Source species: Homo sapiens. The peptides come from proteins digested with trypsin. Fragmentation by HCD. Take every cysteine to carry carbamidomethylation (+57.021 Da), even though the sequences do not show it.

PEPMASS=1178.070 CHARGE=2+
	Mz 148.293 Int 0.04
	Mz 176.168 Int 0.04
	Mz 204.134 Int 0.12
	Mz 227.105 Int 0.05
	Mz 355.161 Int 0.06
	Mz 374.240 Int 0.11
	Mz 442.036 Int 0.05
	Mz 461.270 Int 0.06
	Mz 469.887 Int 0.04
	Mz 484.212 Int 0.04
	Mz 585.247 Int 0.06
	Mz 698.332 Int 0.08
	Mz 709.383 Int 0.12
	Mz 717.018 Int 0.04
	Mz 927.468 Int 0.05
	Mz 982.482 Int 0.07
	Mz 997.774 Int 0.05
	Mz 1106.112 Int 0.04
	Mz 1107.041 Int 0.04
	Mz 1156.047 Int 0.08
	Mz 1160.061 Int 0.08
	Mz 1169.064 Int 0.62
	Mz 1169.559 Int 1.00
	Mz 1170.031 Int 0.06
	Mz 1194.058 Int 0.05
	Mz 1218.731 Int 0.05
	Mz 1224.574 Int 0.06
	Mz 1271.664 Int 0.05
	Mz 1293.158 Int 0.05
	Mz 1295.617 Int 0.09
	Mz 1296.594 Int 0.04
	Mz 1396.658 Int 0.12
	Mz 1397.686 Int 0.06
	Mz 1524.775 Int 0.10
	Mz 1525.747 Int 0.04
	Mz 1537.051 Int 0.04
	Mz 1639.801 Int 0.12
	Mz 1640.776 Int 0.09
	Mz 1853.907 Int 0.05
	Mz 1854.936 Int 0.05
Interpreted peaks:
204.13 → y2
227.11 → b2-18
355.16 → b3-18
374.24 → y4
461.27 → y5
484.21 → b4-18
585.25 → b5-18
698.33 → b6-18
709.38 → y7
927.47 → y18^2+
982.48 → y10
1169.06 → precursor-18^2+
1169.56 → precursor-17^2+
1224.57 → y12
1295.62 → y13
1396.66 → y14
1524.78 → y15
1639.80 → y16
1853.91 → y18
First choice: [Acetyl]-TTQETIDKTANQASDTFSGIGK [0.99]
Modifications: acetylation on the N-terminus
Bonds covered: 11 of 21
Protein: Adipogenesis regulatory factor (ADIRF, Q15847)
Protein positions: 49-70
Organism: Homo sapiens
Measured neutral mass: 2354.125 Da